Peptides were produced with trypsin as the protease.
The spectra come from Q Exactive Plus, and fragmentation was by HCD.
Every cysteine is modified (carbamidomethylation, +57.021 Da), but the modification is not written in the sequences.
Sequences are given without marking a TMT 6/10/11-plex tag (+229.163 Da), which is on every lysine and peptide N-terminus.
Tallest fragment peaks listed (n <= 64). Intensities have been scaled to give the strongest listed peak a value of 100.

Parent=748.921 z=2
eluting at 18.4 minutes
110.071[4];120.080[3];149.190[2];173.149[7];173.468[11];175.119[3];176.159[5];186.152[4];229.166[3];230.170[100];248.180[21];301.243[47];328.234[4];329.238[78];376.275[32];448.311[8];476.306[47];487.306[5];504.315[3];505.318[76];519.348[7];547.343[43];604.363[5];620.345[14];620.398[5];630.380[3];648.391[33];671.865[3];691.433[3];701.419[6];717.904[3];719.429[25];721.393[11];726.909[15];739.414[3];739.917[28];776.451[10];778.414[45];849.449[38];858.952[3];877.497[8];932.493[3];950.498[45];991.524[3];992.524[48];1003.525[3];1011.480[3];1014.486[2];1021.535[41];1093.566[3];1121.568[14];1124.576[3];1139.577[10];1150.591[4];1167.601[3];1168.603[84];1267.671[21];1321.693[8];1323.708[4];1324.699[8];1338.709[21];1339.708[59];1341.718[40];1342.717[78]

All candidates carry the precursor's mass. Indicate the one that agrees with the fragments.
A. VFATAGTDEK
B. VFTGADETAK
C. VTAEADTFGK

Selected: A, VFATAGTDEK. Matched fragment ions of the b and y series: 18 for A, 6 for B and 4 for C.

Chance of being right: 99%
Marked peaks:
376.275: y_1
505.318: y_2
620.345: y_3
721.393: y_4
778.414: y_5
849.449: y_6
950.498: y_7
1021.535: y_8
1168.603: y_9
329.238: b_1
476.306: b_2
547.343: b_3
648.391: b_4
719.429: b_5
776.451: b_6
877.497: b_7
992.524: b_8
1121.568: b_9
487.306: y_2-H2O
932.493: y_7-H2O
1003.525: y_8-H2O
1150.591: y_9-H2O
630.380: b_4-H2O
701.419: b_5-H2O
301.243: a_1
448.311: a_2
519.348: a_3
620.398: a_4
691.433: a_5
1093.566: a_9
739.917: precursor-H2O++
120.080: F immonium
230.170: cleaved tag